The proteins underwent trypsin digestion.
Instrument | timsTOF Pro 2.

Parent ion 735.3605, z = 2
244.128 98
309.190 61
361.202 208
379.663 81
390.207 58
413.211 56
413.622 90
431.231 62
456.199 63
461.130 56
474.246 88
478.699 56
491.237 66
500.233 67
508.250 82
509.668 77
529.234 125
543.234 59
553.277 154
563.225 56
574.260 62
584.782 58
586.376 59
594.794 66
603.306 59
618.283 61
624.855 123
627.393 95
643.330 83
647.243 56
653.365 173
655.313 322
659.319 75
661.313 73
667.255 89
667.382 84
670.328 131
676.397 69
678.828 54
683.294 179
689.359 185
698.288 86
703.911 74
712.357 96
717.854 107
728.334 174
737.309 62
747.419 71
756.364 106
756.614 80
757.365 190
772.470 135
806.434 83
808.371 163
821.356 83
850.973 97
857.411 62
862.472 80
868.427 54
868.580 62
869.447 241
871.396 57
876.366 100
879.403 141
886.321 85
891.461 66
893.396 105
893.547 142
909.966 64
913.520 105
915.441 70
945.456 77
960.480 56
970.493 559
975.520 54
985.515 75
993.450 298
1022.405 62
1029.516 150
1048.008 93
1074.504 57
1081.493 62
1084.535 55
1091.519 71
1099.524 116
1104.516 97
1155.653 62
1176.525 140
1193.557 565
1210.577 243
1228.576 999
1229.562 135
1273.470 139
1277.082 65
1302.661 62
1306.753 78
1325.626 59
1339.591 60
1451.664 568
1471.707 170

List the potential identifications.
LQEETITFFDAR
Reliability: firm, 99%
Also possible: nothing close

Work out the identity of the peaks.
y4 at 508.250 | y5 at 655.313 | y6 at 756.364 | y7 at 869.447 | y8 at 970.493 | y10 at 1228.576 | y11^2+ at 678.828 | b4 at 500.233 | y10-H2O at 1210.577 | b8-NH3 at 945.456

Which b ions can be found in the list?
b4.

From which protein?
Protein AHNAK2 (AHNAK2, Q8IVF2), residues 5726 to 5737.

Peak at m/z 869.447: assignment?
mz=869.447; ion=y7; description=the last 7 residues (ITFFDAR), charge 1+

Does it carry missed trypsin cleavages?
No missed sites.